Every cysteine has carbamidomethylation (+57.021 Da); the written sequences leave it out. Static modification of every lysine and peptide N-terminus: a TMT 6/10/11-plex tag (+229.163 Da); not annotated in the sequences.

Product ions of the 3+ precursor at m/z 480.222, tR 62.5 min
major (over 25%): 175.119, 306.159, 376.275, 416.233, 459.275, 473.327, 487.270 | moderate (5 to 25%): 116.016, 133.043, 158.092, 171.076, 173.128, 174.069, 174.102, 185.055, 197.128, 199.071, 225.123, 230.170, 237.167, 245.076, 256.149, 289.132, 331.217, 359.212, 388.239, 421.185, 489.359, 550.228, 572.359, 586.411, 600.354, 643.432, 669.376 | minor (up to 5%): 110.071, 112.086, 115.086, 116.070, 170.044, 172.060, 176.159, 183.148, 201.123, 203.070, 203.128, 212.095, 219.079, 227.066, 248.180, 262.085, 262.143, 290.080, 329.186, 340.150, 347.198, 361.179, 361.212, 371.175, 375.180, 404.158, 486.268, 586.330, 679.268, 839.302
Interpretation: EGALCEEN[+0.9840]MR (0.99)
Mods: deamidation on N8
Formula: C54[13C]4H96N15[15N]O22S2
Intensity explained: 65%
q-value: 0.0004
Source protein: Elongation factor 2 (EEF2, P13639)
Residues: 689-698
Taxon: Homo sapiens
Observed mass: 1437.644 Da
Stretches of unproven order: none
Explained peaks:
y2 306.159
b3 487.270
a3 459.275
b2 416.233
y1 175.119
tag ion 230.170
imm C(cam) 133.043
b4 600.354
b1 359.212
y2-17 289.132
y3 421.185
a4 572.359
internal EN[+0.9840] 245.076
y1-17 158.092
y4 550.228
a1 331.217
a2 388.239
y5 679.268
y3-17 404.158
internal EN[+0.9840]-18 227.066
internal CE-28 262.085
imm R-17 112.086
internal CE 290.080
y6 839.302

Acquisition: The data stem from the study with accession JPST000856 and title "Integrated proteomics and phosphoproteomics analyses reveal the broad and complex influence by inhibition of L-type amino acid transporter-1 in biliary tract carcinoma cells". The sample comes from Homo sapiens. Digested with trypsin. What were the spectra measured on? Q Exactive.